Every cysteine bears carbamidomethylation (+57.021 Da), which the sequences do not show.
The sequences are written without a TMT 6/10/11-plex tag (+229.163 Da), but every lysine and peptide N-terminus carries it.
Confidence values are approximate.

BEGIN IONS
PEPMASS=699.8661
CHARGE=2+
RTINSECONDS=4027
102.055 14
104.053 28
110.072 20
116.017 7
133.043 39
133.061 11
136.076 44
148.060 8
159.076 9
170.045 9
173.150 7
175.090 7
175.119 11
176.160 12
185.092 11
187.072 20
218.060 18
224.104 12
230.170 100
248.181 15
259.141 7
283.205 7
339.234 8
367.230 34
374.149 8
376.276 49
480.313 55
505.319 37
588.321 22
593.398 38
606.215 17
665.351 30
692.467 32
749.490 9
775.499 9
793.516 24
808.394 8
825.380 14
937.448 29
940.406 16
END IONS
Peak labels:
230.17: cleaved tag
480.31: b2
133.04: imm C(cam)
593.40: b3
367.23: b1
692.47: b4
793.52: b5
110.07: imm H
187.07: y2-H2O
606.22: y6
102.06: imm E
775.50: b5-H2O
148.06: y1
339.23: a1
Proposed sequence: HLIVTPSGCGE
Confidence in the match: 0.99
Calculated mass: 1397.7176 Da | Matched intensity: 49% | Bond coverage: 6 of 10 | Precursor neutral mass: 1397.718 Da | Residues the ladder does not order: P6-G10

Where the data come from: The sample is from Felis catus. Conditions of this sample: material: serum. The digestion used trypsin. The spectra were recorded on Q Exactive.